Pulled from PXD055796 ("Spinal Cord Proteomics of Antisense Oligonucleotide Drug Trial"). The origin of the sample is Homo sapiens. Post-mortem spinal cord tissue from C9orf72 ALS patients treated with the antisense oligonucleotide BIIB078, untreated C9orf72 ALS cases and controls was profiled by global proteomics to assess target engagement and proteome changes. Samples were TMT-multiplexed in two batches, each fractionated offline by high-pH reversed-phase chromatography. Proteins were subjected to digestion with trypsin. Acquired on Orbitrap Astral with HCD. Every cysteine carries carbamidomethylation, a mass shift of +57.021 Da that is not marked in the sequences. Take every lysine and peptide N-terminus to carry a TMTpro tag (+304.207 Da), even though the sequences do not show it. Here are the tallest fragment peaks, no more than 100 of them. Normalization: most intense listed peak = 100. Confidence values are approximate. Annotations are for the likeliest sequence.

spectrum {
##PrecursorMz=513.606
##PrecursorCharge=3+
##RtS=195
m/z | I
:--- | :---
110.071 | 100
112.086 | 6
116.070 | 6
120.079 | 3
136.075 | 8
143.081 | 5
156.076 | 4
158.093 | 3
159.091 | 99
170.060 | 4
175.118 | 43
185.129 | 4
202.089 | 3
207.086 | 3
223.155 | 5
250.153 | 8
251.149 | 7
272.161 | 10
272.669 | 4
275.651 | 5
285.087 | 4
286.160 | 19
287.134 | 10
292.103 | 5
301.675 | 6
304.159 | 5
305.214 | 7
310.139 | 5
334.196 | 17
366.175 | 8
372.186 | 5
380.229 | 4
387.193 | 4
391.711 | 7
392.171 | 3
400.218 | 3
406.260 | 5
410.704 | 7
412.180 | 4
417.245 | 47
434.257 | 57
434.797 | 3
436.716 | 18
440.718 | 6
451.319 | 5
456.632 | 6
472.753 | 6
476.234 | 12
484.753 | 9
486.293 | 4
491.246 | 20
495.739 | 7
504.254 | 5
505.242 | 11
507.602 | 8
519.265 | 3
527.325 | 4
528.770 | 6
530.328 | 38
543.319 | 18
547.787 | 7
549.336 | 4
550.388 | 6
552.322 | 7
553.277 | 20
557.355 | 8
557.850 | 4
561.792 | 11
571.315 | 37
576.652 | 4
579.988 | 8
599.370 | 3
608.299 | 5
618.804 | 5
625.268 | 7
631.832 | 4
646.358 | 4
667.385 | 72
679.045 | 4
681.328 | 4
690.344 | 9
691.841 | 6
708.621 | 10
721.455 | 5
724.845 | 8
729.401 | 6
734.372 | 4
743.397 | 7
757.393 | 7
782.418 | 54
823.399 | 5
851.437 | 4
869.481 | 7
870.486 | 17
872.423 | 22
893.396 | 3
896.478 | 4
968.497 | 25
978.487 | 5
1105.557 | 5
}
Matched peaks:
* 110.071 = H immonium
* 112.086 = R-NH3 immonium
* 158.093 = y1-NH3
* 159.091 = W immonium
* 175.118 = y1
* 223.155 = internal-HL-CO
* 251.149 = internal-HL
* 286.160 = b2 2+
* 287.134 = y2-NH3
* 304.159 = y2
* 305.214 = intact tag
* 334.196 = y5 2+
* 366.175 = internal-DHL
* 391.711 = y6 2+
* 400.218 = y3-NH3
* 406.260 = a1
* 417.245 = y3
* 434.257 = b1
* 436.716 = b4 2+
* 476.234 = y7-NH3 2+
* 484.753 = y7 2+
* 505.242 = b5 2+
* 507.602 = prec-H2O 3+
* 530.328 = y4
* 543.319 = a2
* 553.277 = y8 2+
* 561.792 = b6 2+
* 571.315 = b2
* 667.385 = y5
* 729.401 = a3
* 757.393 = b3
* 782.418 = y6
* 872.423 = b4
* 968.497 = y7
* 1105.557 = y8
Likeliest peptide: EHWDHLLER (near certain, 99%)
Formula: C63[13C]7H104N18[15N]2O19
Calculated mass: 1537.7962 Da
Cleavages seen: 8 of 8
Taxon: Homo sapiens